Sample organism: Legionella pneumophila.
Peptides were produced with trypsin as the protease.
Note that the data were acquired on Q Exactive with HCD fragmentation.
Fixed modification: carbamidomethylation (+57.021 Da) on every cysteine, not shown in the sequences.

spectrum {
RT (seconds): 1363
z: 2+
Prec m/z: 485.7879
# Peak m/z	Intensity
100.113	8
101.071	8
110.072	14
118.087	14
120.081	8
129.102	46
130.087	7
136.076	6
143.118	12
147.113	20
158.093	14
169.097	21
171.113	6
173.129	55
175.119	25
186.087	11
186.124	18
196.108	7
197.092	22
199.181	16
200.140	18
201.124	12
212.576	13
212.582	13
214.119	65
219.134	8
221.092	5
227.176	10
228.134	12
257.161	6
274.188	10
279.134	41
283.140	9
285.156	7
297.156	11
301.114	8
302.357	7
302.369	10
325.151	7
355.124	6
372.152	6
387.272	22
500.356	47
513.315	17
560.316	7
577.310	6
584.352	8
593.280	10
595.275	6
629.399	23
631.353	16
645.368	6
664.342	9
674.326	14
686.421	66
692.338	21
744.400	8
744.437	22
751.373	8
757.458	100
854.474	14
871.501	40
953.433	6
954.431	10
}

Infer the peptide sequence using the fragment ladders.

For precursor m/z 485.7879 and charge 2+: neutral mass 969.561 Da.

y-ion series, C-terminus onward, starting at 19.018 (water plus a proton):
y1 175.119: +156.101 = R
y2 274.188: +99.069 = V
y3 387.272: +113.084 = L/I
y4 500.356: +113.084 = L/I
y5 629.399: +129.043 = E
y6 686.421: +57.022 = G
y7 757.458: +71.037 = A
y8 871.501: +114.043 = N
From the last y ion to the whole peptide (MH+): 99.07 = V

b ladder (N-terminus first), start = proton (1.007):
b2 214.119: +213.112 = maybe G + R, or N + V; order not shown
b3 285.156: +71.037 = A

Peptide matched to the spectrum: VNAGEIIVR, computed mass 969.561 Da. These steps cannot tell L from I.

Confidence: 99%
Peak labels:
- 158.093: y1-NH3
- 175.119: y1
- 186.087: int. NA
- 186.124: a2
- 196.108: b2-H2O
- 197.092: b2-NH3
- 199.181: int. II-CO
- 214.119: b2
- 227.176: int. II
- 257.161: a3
- 274.188: y2
- 285.156: b3
- 325.151: b4-NH3
- 372.152: int. NAGE
- 387.272: y3
- 500.356: y4
- 629.399: y5
- 686.421: y6
- 757.458: y7
- 854.474: y8-NH3
- 871.501: y8